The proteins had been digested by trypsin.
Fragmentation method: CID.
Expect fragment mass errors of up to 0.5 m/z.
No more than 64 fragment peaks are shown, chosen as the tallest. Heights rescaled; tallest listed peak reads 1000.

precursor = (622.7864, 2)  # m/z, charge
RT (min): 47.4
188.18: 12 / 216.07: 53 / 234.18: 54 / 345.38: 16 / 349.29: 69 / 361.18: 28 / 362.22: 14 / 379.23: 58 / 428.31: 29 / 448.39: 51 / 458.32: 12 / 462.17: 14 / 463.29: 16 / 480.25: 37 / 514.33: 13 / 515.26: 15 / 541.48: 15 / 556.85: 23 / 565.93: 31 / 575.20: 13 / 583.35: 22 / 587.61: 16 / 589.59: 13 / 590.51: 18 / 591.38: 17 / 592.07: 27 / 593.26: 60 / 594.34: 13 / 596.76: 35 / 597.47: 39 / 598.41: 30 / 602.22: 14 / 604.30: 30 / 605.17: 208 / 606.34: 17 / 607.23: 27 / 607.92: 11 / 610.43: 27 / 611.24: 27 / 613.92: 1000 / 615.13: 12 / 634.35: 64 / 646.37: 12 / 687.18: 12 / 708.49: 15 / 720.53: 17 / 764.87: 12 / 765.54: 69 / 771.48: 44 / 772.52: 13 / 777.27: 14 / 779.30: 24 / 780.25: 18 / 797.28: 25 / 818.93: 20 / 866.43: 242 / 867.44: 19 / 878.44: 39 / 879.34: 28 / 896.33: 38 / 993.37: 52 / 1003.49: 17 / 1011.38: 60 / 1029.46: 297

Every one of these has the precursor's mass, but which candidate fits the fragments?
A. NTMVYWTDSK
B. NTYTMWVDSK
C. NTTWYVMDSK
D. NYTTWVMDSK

Select B (NTYTMWVDSK). Matched b and y ions per candidate: 8 for A, 16 for B, 10 for C and 9 for D.

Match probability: 0.99
Interpreted peaks:
234.18: y2
349.29: y3
361.18: b3-H2O
379.23: b3
448.39: y4
480.25: b4
565.93: y9^2
583.35: a5
593.26: b5-H2O
611.24: b5
613.92: p-H2O^2
634.35: y5
765.54: y6
779.30: b6-H2O
797.28: b6
866.43: y7
867.44: y7 iso1
878.44: b7-H2O
896.33: b7
993.37: b8-H2O
1029.46: y8